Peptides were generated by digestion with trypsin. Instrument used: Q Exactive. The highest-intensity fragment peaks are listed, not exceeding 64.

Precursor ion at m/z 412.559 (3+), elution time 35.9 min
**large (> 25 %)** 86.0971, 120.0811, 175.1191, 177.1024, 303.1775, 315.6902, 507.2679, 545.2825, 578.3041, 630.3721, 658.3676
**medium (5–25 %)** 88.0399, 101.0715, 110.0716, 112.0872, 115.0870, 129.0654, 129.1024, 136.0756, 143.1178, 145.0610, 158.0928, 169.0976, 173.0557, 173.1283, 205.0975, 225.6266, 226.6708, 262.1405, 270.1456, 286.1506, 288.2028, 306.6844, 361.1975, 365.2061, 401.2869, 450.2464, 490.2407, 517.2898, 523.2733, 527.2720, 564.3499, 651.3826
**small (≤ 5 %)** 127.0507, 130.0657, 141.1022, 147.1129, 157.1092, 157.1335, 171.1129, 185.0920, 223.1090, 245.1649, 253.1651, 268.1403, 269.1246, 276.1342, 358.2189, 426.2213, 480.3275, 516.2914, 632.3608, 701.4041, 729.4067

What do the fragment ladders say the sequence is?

Taking the precursor at m/z 412.559 with its charge of 3+, we get a neutral mass of 1234.655 Da.

y ions read from the C-terminal end; the starting point is water plus a proton (19.018):
y1 175.1191: +156.1013 = R
y2 303.1775: +128.0584 = Q
y3 450.2464: +147.0689 = F
y4 507.2679: +57.0215 = G
y5 578.3041: +71.0362 = A
Final y -> MH+: 657.36 = residues not identified by this step

b series, N-terminal end first, starting from the mass of a proton (1.007):
b2 205.0975: +204.0902 = a gap consistent with F + G
b3 361.1975: +156.1000 = R
b5 545.2825: +184.0850 = a gap consistent with P + S
b6 658.3676: +113.0851 = L/I
b7 729.4067: +71.0391 = A

Together the steps give (204.0902 Da)R(184.0850 Da)LAGFQR, with each open stretch written as its mass. Mass does not tell L from I, so L stands for either.

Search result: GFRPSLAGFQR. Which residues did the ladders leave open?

GF weighs 204.090, for the gap of 204.0902.
PS weighs 184.085, for the gap of 184.0850.
Its calculated mass is 1234.657 Da, and the precursor gives 1234.655.

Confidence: very strong, 99%
Matched peaks: 175.12 y1+, 303.18 y2+, 450.25 y3+, 225.63 y3++, 507.27 y4+, 578.30 y5+, 516.29 y9++, 205.10 b2+, 361.20 b3+, 545.28 b5+, 658.37 b6+, 729.41 b7+, 365.21 b7++, 157.11 y1-H2O+, 158.09 y1-NH3+, 286.15 y2-NH3+, 490.24 y4-NH3+, 527.27 b5-H2O+, 177.10 a2+, 517.29 a5+, 630.37 a6+, 129.07 internal AG, 185.09 internal PS, 276.13 internal FQ, 86.10 imm. L/I, 101.07 imm. Q, 112.09 imm. R-NH3, 120.08 imm. F